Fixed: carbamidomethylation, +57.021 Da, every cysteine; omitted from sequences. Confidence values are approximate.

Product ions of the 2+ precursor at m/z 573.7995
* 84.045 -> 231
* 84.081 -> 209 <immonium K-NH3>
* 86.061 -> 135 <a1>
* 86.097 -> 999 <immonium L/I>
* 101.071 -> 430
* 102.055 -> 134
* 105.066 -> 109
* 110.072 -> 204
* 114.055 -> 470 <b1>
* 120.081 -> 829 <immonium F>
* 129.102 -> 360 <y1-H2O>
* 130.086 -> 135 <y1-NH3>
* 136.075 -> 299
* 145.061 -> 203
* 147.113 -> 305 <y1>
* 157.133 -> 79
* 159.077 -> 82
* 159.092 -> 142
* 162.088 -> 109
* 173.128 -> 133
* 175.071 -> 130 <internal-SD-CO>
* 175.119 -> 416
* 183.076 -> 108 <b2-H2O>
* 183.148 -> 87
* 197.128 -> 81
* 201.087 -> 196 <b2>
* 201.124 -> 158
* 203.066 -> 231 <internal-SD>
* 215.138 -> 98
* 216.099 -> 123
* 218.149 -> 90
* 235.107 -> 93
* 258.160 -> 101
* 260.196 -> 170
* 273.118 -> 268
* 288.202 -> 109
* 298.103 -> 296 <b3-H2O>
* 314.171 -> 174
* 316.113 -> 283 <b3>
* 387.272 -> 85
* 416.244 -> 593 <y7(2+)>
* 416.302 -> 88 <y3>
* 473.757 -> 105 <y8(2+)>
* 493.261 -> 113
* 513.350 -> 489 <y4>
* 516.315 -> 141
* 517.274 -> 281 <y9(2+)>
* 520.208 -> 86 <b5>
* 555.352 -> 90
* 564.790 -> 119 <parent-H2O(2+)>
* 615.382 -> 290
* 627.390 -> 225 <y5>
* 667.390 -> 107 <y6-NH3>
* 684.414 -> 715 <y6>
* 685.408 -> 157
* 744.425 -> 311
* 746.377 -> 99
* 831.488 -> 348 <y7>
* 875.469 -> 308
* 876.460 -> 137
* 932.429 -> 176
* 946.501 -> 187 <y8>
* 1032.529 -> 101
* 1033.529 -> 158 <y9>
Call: [+42.0106]-ASDFGNPLRK
Posterior probability: 99%
PTMs: acetylation on the N-terminus | Molecular formula: C50H79N15O16 | Bonds covered: 8 of 9 | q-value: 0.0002 | Neutral mass: 1145.584 Da | Stretches of unproven order: L8-R9
Probable co-eluting peptide: SGQMEVELVR, charge 2, m/z 574.29; its peaks: 145.061 = b2; 175.119 = y1; 273.118 = b3; 387.272 = y3; 516.315 = y4; 615.382 = y5; 744.425 = y6; 875.469 = y7

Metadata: Peptides were generated by digestion with trypsin. Peptides were fragmented with HCD and the spectra were recorded on Q Exactive HF-X.